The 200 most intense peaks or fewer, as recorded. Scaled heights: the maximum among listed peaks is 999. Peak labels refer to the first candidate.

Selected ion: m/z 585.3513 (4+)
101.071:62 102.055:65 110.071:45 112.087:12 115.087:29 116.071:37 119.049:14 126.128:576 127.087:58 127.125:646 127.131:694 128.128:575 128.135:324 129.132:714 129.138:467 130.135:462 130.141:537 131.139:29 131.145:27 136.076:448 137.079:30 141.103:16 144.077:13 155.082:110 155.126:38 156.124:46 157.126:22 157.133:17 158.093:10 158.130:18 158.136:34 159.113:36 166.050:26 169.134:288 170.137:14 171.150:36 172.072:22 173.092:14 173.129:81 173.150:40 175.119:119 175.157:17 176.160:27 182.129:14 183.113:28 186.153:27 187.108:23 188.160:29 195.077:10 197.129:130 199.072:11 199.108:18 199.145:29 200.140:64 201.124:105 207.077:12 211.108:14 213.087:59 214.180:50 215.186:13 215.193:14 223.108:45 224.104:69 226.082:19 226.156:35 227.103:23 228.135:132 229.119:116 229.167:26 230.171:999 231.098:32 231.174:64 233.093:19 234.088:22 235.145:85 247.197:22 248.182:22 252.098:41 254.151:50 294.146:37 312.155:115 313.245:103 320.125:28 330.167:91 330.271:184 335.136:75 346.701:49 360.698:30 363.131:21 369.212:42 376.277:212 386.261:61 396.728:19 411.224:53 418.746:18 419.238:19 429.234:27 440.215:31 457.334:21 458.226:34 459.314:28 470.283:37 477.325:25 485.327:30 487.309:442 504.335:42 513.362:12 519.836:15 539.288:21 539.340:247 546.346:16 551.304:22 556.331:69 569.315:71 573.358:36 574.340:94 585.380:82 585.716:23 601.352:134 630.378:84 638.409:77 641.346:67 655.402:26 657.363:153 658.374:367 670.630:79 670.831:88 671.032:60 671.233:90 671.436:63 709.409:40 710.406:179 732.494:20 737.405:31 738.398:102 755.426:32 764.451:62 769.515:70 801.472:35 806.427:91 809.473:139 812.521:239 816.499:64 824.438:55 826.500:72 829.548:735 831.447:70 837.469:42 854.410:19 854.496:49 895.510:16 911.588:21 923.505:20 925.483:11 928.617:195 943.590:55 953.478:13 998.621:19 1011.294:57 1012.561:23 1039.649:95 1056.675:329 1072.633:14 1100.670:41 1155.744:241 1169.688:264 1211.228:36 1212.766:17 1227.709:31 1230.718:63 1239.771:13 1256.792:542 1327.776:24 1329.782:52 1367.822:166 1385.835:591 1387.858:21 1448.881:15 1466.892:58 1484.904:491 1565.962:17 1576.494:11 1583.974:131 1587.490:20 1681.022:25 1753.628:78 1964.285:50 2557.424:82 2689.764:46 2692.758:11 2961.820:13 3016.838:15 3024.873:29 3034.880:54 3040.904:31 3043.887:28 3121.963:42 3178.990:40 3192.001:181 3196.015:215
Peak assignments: imm. Q (101.071), imm. E (102.055), imm. R-NH3 (112.087), reporter ion (126.128), internal GP-CO (127.087), reporter ion (127.125), reporter ion (127.131), reporter ion (128.128), reporter ion (128.135), reporter ion (129.132), reporter ion (129.138), reporter ion (130.135), reporter ion (130.141), reporter ion (131.139), reporter ion (131.145), internal NG-CO (144.077), internal GP (155.082), y1-NH3+ (158.093), internal PV-CO (169.134), internal PV-CO 13C (170.137), internal VV-CO (171.150), internal NG (172.072), internal TV-CO (173.129), y1+ (175.119), internal TV-H2O (183.113), internal PV (197.129), internal VV (199.145), internal VQ-CO (200.140), internal TV (201.124), internal VE-H2O (211.108), internal ET-H2O (213.087), internal VQ (228.135), internal VE (229.119), whole tag (230.171), internal ET (231.098), whole tag 13C (231.174), internal GPV (254.151), internal VET-H2O (312.155), internal VET (330.167), a1+ (330.271), b5-H2O++ (369.212), b6-H2O++ (418.746), b6-NH3++ (419.238), internal VVET (429.234), internal ETVQ (458.226), a2+ (459.314), b2-NH3+ (470.283), b2+ (487.309), y7-H2O++ (519.836), a3+ (573.358), b3+ (601.352), a4+ (630.378), b4-NH3+ (641.346), b4+ (658.374), y4+ (732.494), b5-NH3+ (738.398), b5+ (755.426), y5-NH3+ (812.521), a6+ (826.500), y5+ (829.548), b6-NH3+ (837.469), b6+ (854.496), y6-NH3+ (911.588), y6+ (928.617), y7-NH3+ (1039.649), y7+ (1056.675), y8+ (1155.744), y9-NH3+ (1239.771), y9+ (1256.792), y10-H2O+ (1367.822), y10+ (1385.835), y11-H2O+ (1466.892), y11+ (1484.904), y12-H2O+ (1565.962), y12+ (1583.974), y13+ (1681.022)
Putative IDs:
#1 (tmt)-KENGPVVETVQVPLSK(tmt)R (confidence 85%)
#2 K(tmt)ENGPVVETVQVPLSK(tmt)R (confidence 15%)
Elemental formula: C98[13C]8H182N26[15N]2O30 | Monoisotopic mass: 2337.3786 Da | Precursor mass error: -1.1 ppm | Share of listed intensity explained: 68% | Taxon: Homo sapiens | Precursor neutral mass: 2337.376 Da | Residues the ladder does not order: K1-E2, L14-K16

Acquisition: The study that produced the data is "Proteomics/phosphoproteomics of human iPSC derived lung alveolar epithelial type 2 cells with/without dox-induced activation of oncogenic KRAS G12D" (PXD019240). The material is from Homo sapiens. Sample conditions: strain: iPSC line with NKX2-1 GFP and SFTPC tdTomato reporters; material: iPSC-derived alveolar epithelial type 2 cells; genotype: doxycycline-inducible KRAS G12D in AAVS1; extract: whole proteome; tmt mix: doxycycline vs vehicle. Digestion enzyme: trypsin. Instrument of acquisition: Q Exactive HF-X. Fragment peaks have been charge-reduced to 1+ wherever their charge could be determined.